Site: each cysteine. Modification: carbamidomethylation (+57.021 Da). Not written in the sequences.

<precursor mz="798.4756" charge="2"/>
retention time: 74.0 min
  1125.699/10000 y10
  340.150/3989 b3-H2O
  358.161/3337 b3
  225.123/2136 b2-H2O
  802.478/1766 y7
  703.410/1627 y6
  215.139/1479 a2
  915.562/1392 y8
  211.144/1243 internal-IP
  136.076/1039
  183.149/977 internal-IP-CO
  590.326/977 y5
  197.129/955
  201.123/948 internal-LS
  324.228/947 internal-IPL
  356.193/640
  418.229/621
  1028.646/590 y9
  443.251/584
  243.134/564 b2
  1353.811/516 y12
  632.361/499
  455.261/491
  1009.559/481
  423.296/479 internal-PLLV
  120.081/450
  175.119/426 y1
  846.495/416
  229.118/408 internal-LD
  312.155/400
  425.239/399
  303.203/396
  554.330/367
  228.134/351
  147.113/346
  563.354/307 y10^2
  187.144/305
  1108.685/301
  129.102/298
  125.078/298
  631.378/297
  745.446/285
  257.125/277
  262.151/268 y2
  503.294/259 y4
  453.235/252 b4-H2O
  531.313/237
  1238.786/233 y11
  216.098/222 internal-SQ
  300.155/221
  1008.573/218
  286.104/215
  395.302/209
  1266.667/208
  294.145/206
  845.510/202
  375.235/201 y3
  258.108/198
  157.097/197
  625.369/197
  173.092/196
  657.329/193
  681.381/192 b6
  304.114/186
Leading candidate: ELDIPLLVLSQLSR
ID confidence: high, 99%
Share of listed intensity explained: 73% | Source protein: Replicative DNA helicase (dnaB, B5Y879) | Protein's organism: Coprothermobacter proteolyticus | Neutral mass: 1594.937 Da

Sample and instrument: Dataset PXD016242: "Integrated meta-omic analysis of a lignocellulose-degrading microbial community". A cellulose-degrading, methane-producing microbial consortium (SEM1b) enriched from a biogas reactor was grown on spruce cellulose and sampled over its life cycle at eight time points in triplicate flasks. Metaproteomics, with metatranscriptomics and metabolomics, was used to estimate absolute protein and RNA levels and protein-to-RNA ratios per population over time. The sample: organism: SEM1b microbial consortium (Ruminiclostridium thermocellum, Coprothermobacter proteolyticus, Methanothermobacter thermautotrophicus and others); material: cells from culture; medium: spruce cellulose medium; time: 23 h. Enzyme used for proteolysis: trypsin. The instrument was Q Exactive, and the fragmentation method was HCD.